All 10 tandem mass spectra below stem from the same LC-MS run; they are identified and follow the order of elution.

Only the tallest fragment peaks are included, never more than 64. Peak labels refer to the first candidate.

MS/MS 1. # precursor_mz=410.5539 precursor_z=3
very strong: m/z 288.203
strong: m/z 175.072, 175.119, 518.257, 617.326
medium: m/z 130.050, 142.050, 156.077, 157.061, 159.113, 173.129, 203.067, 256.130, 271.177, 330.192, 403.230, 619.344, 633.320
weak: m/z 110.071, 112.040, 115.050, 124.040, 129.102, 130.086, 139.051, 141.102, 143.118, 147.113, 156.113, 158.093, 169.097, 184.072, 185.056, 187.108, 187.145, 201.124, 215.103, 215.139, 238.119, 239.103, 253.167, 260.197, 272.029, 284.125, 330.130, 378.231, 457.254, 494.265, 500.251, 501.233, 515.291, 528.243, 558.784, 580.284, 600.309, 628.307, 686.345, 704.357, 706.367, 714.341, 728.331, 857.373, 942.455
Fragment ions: 129.10 y1-H2O, 130.09 y1-NH3, 147.11 y1, 215.14 a2, 260.20 y2, 494.27 y9²⁺, 558.78 y10²⁺, 600.31 a5, 628.31 b5
Proposed sequence: LEDRNPTGSIK, fairly confident
PTMs: none; Matched intensity: 5%; Cleavages seen: 5 of 10; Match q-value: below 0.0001; Source protein: O-phosphoserine sulfhydrylase (cysM, P9WP53); Location: 41-51

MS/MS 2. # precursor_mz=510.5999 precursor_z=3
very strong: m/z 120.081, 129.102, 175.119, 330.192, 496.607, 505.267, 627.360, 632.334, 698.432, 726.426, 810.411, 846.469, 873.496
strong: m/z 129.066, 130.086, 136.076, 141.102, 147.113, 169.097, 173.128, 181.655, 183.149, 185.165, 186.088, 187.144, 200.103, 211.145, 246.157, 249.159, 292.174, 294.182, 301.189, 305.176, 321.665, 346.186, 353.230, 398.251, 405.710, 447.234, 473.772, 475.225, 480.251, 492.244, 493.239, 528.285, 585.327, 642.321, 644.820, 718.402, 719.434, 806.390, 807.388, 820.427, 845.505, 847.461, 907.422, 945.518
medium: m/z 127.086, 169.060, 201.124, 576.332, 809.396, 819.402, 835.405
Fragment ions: 129.10 y1-H2O, 130.09 y1-NH3, 147.11 y1, 169.06 b2-NH3, 186.09 b2, 576.33 y4, 718.40 y6, 846.47 y8, 945.52 y9
Proposed sequence: GQEAAQVGAAAC(+57.02)LRK, fairly confident
PTMs: carbamidomethylation on C12; Matched intensity: 15%; Cleavages seen: 6 of 14; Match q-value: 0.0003; Source protein: 3-methyl-2-oxobutanoate dehydrogenase subunit alpha (bkdA, P9WIS3); Location: 78-92

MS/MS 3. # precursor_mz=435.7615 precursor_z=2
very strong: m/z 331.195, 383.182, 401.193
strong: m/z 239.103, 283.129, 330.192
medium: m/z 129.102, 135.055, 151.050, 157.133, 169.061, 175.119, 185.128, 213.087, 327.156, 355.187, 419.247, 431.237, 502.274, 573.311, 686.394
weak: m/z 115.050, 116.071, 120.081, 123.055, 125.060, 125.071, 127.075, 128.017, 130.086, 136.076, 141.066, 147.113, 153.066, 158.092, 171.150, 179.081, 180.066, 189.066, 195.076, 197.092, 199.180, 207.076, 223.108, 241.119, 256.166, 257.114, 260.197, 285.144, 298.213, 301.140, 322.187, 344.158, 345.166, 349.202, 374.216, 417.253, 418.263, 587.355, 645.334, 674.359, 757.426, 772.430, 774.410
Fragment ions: 157.13 a2, 158.09 y1-NH3, 175.12 y1, 185.13 b2, 298.21 b3, 374.22 y4, 431.24 y5, 502.27 y6, 573.31 y7, 686.39 y8, 757.43 y9
Proposed sequence: LALAAGAGAR, fairly confident
PTMs: none; Matched intensity: 10%; Cleavages seen: 7 of 9; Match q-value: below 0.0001; Source protein: Lipid II isoglutaminyl synthase (glutamine-hydrolyzing) subunit MurT (murT, I6Y4C7); Location: 8-17

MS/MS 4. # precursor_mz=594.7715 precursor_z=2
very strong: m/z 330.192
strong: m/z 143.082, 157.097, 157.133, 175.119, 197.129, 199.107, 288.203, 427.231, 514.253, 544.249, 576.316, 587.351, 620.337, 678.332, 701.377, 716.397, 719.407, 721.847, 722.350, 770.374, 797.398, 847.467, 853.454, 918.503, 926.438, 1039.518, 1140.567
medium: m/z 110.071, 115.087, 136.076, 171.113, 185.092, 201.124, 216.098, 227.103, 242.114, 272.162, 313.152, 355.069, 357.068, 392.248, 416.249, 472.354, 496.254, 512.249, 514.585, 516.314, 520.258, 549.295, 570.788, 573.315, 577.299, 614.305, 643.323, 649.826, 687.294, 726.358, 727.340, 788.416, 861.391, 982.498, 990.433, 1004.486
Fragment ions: 136.08 imm(Y), 171.11 a2, 175.12 y1, 199.11 b2, 496.25 y4, 512.25 y9-CH4SO²⁺, 544.25 y9²⁺, 643.32 y5, 726.36 y6-CH4SO, 797.40 y7-CH4SO, 861.39 y7, 926.44 y8-CH4SO, 990.43 y8
Proposed sequence: TPEAM(+15.99)FSYAR, fairly confident
PTMs: oxidation on M5; Matched intensity: 17%; Cleavages seen: 6 of 9; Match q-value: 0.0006; Source protein: N5-carboxyaminoimidazole ribonucleotide mutase (purE, P9WHM1); Location: 47-56
Apparently also in the isolation window: AAVPSGASTGEHEAVELR (3+, m/z 594.30): 143.08 b2, 288.20 y2, 516.31 y4, 587.35 y5, 716.40 y6, 853.45 y7, 982.50 y8, 1039.52 y9, 1140.57 y10

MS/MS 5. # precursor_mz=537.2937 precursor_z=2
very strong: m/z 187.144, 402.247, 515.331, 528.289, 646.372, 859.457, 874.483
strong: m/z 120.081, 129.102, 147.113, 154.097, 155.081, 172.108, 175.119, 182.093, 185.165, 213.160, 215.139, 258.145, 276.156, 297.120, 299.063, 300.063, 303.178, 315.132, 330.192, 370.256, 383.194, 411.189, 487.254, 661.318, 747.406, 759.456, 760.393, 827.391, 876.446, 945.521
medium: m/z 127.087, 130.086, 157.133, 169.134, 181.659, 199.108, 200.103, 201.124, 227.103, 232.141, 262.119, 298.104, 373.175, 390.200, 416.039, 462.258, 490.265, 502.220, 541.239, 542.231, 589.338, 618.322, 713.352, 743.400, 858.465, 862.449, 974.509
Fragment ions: 172.11 a2, 175.12 y1, 182.09 b2-H2O, 185.17 internal-IV-CO, 200.10 b2, 213.16 internal-IV, 232.14 y2, 297.12 b3-H2O, 298.10 b3-NH3, 303.18 y3, 315.13 b3, 402.25 y4, 411.19 b4-NH3, 515.33 y5, 528.29 p-H2O²⁺, 541.24 b5-H2O, 542.23 b5-NH3, 646.37 y6, 759.46 y7, 874.48 y8, 945.52 y9
Proposed sequence: QADLMIVAGR, confident
PTMs: none; Matched intensity: 51%; Cleavages seen: 9 of 9; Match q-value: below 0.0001; Source protein: NADH-quinone oxidoreductase subunit B (nuoB, P9WJH1); Location: 66-75

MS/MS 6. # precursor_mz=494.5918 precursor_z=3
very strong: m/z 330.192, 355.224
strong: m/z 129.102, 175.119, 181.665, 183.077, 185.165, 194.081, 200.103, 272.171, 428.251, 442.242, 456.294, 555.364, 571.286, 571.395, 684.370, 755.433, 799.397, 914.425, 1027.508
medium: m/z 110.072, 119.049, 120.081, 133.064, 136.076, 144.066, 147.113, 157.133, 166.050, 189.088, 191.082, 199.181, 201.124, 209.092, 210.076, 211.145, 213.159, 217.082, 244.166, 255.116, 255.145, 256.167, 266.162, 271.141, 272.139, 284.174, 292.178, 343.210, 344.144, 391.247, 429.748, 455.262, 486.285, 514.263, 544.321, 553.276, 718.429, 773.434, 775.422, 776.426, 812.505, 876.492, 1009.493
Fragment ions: 110.07 imm(H), 129.10 y1-H2O, 147.11 y1, 183.08 b2-NH3, 200.10 b2, 256.17 internal-AAI, 266.16 y2-H2O, 271.14 b3, 284.17 y2, 344.14 internal-LDD, 442.24 y4, 455.26 b5, 514.26 y9²⁺, 553.28 y5-H2O, 571.29 y5, 684.37 y6, 799.40 y7, 914.43 y8, 1009.49 y9-H2O, 1027.51 y9
Proposed sequence: AQAAILDDLEGTHK, confident
PTMs: none; Matched intensity: 31%; Cleavages seen: 10 of 13; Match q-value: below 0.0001; Source protein: Probable ribonucleotide transport ATP-binding protein mkl (mkl, P9WQL5); Location: 338-351

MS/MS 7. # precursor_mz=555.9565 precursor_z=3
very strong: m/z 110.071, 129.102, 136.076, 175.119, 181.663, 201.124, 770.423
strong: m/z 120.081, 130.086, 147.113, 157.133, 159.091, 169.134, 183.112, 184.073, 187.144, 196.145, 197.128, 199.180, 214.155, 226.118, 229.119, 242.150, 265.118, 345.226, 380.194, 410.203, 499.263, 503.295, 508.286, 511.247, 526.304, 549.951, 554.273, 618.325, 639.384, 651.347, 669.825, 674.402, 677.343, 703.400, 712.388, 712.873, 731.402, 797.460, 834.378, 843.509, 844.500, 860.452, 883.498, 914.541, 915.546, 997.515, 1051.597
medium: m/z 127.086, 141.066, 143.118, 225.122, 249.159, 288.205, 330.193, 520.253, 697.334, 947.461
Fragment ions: 110.07 imm(H), 175.12 y1, 214.16 a2, 225.12 b2-NH3, 242.15 b2, 380.19 internal-HEL, 410.20 b4-H2O, 499.26 y8²⁺, 503.30 y4, 549.95 p-H2O³⁺, 554.27 y9-H2O²⁺, 618.33 y5, 651.35 b6-H2O, 677.34 y11²⁺, 712.87 y12²⁺, 731.40 y6, 860.45 y7, 997.52 y8
Proposed sequence: QLADLQHELDSLQR, confident
PTMs: none; Matched intensity: 31%; Cleavages seen: 8 of 13; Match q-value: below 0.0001; Source protein: Uncharacterized protein Rv2229c (Rv2229c, P9WLH3); Location: 95-108

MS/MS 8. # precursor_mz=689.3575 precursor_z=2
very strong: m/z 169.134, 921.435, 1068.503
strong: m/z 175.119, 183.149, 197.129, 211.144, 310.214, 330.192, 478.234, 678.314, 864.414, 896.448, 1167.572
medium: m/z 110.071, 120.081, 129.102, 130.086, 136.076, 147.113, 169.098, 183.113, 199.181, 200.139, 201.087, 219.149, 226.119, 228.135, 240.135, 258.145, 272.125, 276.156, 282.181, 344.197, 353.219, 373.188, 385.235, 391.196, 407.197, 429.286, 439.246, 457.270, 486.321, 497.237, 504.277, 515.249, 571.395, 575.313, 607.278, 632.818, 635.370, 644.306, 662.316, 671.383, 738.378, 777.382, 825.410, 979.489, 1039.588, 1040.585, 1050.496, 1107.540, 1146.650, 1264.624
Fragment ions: 120.08 imm(F), 129.10 y1-H2O, 130.09 y1-NH3, 147.11 y1, 169.13 internal-PV-CO, 183.15 a2, 197.13 internal-PV, 201.09 internal-AE, 211.14 b2, 258.15 y2-H2O, 272.13 internal-AEA, 276.16 y2, 310.21 b3, 344.20 internal-PVF, 391.20 internal-VFGS, 407.20 y3, 478.23 y4, 607.28 y5, 632.82 y12²⁺, 678.31 y6, 777.38 y7, 864.41 y8, 921.44 y9, 1050.50 y10-H2O, 1068.50 y10, 1167.57 y11, 1264.62 y12
Proposed sequence: LPVFGSVAEAMEK, confident
PTMs: none; Matched intensity: 68%; Cleavages seen: 12 of 12; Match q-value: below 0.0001; Source protein: Succinate--CoA ligase [ADP-forming] subunit alpha (sucD, P9WGC7); Location: 63-75

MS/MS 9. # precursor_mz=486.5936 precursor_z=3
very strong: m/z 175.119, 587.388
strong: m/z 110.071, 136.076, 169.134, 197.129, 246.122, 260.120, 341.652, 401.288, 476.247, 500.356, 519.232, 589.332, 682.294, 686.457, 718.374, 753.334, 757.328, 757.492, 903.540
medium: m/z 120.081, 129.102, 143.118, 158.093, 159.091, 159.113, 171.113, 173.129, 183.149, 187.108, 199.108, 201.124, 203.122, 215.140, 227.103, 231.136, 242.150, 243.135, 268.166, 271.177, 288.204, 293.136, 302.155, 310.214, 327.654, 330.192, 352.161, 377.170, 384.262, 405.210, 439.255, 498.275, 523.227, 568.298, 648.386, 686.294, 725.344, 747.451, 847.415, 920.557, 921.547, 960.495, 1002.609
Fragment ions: 158.09 y1-NH3, 175.12 y1, 203.12 a2, 268.17 internal-VAP, 302.16 b3, 310.21 internal-PVL, 405.21 y3, 439.26 internal-PVLE, 476.25 y4, 498.28 b5, 568.30 internal-PVLEE, 589.33 y5, 718.37 y6, 847.42 y7, 960.50 y8
Proposed sequence: MVAPVLEEIATER, confident
PTMs: none; Matched intensity: 23%; Cleavages seen: 8 of 12; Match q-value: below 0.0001; Source protein: Thioredoxin (trxA, P9WG67); Location: 42-54

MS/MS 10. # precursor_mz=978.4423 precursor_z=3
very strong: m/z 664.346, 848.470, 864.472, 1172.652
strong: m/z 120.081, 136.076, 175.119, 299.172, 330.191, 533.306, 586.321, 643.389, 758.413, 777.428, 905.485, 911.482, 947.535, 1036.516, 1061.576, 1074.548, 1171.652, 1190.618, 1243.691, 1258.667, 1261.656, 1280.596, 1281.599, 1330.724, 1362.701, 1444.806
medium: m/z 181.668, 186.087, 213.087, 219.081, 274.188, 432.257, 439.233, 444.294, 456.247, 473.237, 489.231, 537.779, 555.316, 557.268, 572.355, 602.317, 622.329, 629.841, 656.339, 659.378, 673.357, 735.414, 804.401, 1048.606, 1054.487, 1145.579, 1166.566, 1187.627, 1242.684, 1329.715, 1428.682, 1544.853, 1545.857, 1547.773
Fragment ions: 120.08 imm(F), 136.08 imm(Y), 175.12 y1, 274.19 y2, 444.29 y4, 572.36 y5, 643.39 y6, 758.41 y7, 905.49 y8, 1036.52 y9, 1054.49 b10, 1280.60 y11, 1281.60 y11 iso1
Proposed sequence: IFGGYNTSDVYAM(+15.99)AFDEMFDAQGIVR, fairly confident
PTMs: oxidation on M13; Matched intensity: 19%; Cleavages seen: 10 of 25; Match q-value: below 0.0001; Source protein: Uncharacterized protein Rv2411c (Rv2411c, P9WLA9); Location: 24-49
Apparently also in the isolation window: ANLLTLSAPEMTVLVGGLR (2+, m/z 978.06): 186.09 b2, 299.17 b3, 1171.65 y11, 1242.68 y12, 1329.72 y13

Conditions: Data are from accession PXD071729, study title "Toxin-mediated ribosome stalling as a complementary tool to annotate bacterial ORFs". The sample under study is from Mycobacterium tuberculosis H37Rv. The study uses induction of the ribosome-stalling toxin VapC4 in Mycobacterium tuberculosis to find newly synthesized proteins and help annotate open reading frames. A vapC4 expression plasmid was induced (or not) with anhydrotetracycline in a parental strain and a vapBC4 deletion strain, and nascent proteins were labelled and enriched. The protease here was trypsin. MS used: Orbitrap Eclipse.